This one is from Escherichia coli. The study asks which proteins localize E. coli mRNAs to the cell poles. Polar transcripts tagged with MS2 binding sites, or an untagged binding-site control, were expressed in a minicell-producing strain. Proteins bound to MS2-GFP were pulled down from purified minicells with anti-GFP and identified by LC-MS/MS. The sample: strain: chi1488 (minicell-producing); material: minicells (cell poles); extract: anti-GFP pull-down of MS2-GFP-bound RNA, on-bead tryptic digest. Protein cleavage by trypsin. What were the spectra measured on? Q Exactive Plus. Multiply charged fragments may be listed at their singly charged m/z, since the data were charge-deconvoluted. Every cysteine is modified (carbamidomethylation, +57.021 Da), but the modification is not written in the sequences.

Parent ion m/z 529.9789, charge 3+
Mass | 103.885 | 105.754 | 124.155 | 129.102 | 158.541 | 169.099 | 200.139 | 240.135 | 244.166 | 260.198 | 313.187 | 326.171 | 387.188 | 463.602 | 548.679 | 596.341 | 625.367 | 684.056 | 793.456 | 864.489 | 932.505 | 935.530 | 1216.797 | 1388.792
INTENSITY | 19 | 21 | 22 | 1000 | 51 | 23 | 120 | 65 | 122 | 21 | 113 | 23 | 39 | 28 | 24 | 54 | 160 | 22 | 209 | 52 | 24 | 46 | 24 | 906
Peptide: AKPVEKAAPAPAAAAPK
Conf.: 90%
Molecular formula: C72H122N20O20 | Calculated mass: 1586.9144 Da | Mass error: +0.3 ppm | Matched intensity: 92% | Bond coverage: 6 of 16 | Observed mass: 1586.915 Da | Order not shown by the fragments: A1-K2, P3-K6, P9-A10, P11-A15, P16-K17
Peak annotations:
ion	m/z
y1-H2O	129.10
y15	1388.79
y9	793.46
y7	625.37
y2	244.17
b2	200.14
y7++	313.19
internal AAP	240.14
internal PVEKAA	596.34
y10	864.49
y11	935.53
y15+++	463.60
internal PVE	326.17
internal AP	169.10